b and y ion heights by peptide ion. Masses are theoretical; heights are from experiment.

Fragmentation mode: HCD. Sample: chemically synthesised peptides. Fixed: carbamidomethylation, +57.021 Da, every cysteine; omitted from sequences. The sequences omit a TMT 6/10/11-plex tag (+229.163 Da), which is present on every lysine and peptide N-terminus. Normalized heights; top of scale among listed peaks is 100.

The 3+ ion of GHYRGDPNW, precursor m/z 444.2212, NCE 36
205.097	6 = y1
212.629	3 = b2^2
287.192	5 = b1
372.211	8 = b4^2
400.722	3 = b5^2
424.251	17 = b2
458.235	100 = b6^2
506.762	8 = b7^2
563.783	16 = b8^2
587.314	4 = b3
915.463	1 = b6

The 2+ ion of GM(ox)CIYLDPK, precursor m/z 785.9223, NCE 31
376.276	2 = y1
473.328	100 = y2
588.355	3 = y3
594.258	1 = b3
701.440	2 = y4
707.342	3 = b4
864.503	3 = y5
870.405	3 = b5
977.587	2 = y6
983.489	2 = b6
1098.516	44 = b7
1137.618	1 = y7

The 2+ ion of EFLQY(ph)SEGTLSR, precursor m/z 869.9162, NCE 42
175.119	62 = y1
262.151	21 = y2
359.213	100 = b1
375.235	9 = y3
476.283	7 = y4
506.281	59 = b2
533.304	54 = y5
619.365	42 = b3
662.347	8 = y6
747.424	45 = b4
749.379	11 = y7
990.453	7 = b5
992.408	5 = y8
1077.486	4 = b6
1233.551	4 = y10
1380.620	6 = y11

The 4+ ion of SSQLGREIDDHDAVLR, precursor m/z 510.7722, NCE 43
175.119	45 = y1
288.203	14 = y2
317.202	6 = b1
355.701	12 = y6^2
387.271	16 = y3
404.234	11 = b2
413.214	2 = y7^2
429.753	11 = b6^2
458.309	62 = y4
489.918	6 = b11^3
494.275	12 = b7^2
528.260	16 = b12^3
532.293	22 = b3
550.817	5 = b8^2
573.336	58 = y5
608.330	53 = b9^2
645.377	8 = b4
665.844	100 = b10^2
702.398	5 = b5
710.394	6 = y6
825.421	2 = y7
940.448	2 = y8

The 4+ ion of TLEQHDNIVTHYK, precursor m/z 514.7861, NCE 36
331.218	7 = b1
338.703	25 = y3^2
376.276	62 = y1
389.226	9 = y4^2
419.735	6 = b5^2
444.302	19 = b2
452.580	10 = y9^3
477.248	35 = b6^2
534.270	96 = b7^2
539.339	100 = y2
552.324	13 = y7^2
573.345	43 = b3
590.812	41 = b8^2
609.838	11 = y8^2
640.346	9 = b9^2
676.398	25 = y3
678.367	11 = y9^2
690.870	3 = b10^2
701.403	37 = b4
777.446	18 = y4
838.462	3 = b5
876.514	8 = y5

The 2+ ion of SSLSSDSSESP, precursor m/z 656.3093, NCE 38
116.071	100 = y1
203.103	65 = y2
317.202	9 = b1
404.234	18 = b2
517.318	53 = b3
604.350	35 = b4
691.382	21 = b5
806.409	82 = b6
893.441	34 = b7
980.473	25 = b8
1109.516	26 = b9
1196.548	9 = b10

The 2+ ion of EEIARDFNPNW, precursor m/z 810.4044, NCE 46
205.097	9 = y1
319.140	10 = y2
359.213	36 = b1
414.742	8 = b5^2
416.193	9 = y3
472.256	20 = b6^2
488.255	100 = b2
601.339	59 = b3
602.812	6 = b8^2
651.338	3 = b9^2
672.377	41 = b4
828.478	3 = b5
943.505	5 = b6
1019.469	4 = y8
1132.553	2 = y9
1204.616	6 = b8
1261.596	8 = y10

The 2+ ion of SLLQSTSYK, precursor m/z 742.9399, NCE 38
317.202	100 = b1
376.276	59 = y1
430.286	88 = b2
539.339	21 = y2
543.370	51 = b3
626.371	22 = y3
671.429	30 = b4
727.419	17 = y4
758.461	13 = b5
814.451	33 = y5
859.509	8 = b6
942.509	20 = y6
946.541	8 = b7
1055.593	14 = y7
1109.604	2 = b8
1168.677	5 = y8

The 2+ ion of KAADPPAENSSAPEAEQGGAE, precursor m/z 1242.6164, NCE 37
148.060	2 = y1
219.098	1 = y2
333.140	1 = y4
461.199	3 = y5
587.428	9 = b1
658.465	6 = b2
720.398	3 = b10^2
729.502	6 = b3
763.914	4 = b11^2
799.433	4 = b12^2
844.529	100 = b4
887.374	7 = y9
912.481	1 = b14^2
941.582	1 = b5
1238.714	1 = b8
1597.859	1 = b12

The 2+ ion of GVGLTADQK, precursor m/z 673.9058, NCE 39
287.192	43 = b1
376.276	44 = y1
386.260	38 = b2
443.282	32 = b3
504.334	100 = y2
556.366	33 = b4
619.361	18 = y3
657.413	24 = b5
690.398	19 = y4
728.450	14 = b6
791.446	21 = y5
843.477	69 = b7
904.530	6 = y6
961.552	24 = y7
971.536	10 = b8
1060.620	7 = y8

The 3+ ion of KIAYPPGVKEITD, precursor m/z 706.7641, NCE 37
235.092	3 = y2
294.218	16 = b1^2
350.760	27 = b2^2
386.278	100 = b3^2
467.810	56 = b4^2
516.336	6 = b5^2
544.313	8 = y8^2
587.428	13 = b1
592.840	18 = y9^2
642.908	1 = b8^2
700.512	8 = b2
771.549	17 = b3
834.477	6 = y5
933.545	2 = y6
934.613	13 = b4
990.567	5 = y7
1087.620	15 = y8
1184.672	11 = y9